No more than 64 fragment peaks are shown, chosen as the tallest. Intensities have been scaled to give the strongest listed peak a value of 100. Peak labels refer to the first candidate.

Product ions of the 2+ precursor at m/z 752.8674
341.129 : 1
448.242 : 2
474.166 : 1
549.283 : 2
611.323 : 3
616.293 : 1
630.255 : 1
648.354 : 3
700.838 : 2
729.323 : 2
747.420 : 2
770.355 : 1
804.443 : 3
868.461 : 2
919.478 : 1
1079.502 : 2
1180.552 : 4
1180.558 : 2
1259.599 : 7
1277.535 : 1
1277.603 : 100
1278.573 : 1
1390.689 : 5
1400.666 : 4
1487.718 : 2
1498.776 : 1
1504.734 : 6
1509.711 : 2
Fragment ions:
m/z 448.24: y_4
m/z 474.17: internal PTC[Carbamidomethyl]D
m/z 549.28: y_5
m/z 630.26: internal PTC[Carbamidomethyl]DGV
m/z 648.35: y_6
m/z 747.42: y_7
m/z 804.44: y_8
m/z 919.48: y_9
m/z 1079.50: y_10
m/z 1180.55: y_11
m/z 1259.60: y_12-H2O
m/z 1277.60: y_12
m/z 1390.69: y_13
m/z 1504.73: precursor
Proposed peptides:
1) NLPTC[Carbamidomethyl]DGVVTTAEK, 99%
Precursor error: -2.4 ppm
Bonds covered: 10 of 13
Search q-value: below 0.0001
Protein: Lipoprotein (CCNA_02379, A0A0H3CBX8)
Position in protein: 73-86
Organism: Caulobacter vibrioides
Neutral mass: 1503.720 Da
Order not fixed by the main ion series: T11-K14

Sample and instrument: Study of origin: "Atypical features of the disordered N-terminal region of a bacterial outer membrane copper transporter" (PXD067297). The sample material stems from Caulobacter vibrioides NA1000. Sample conditions: strain: NA1000; medium: PYE. The digestion used trypsin. Recorded on timsTOF Pro.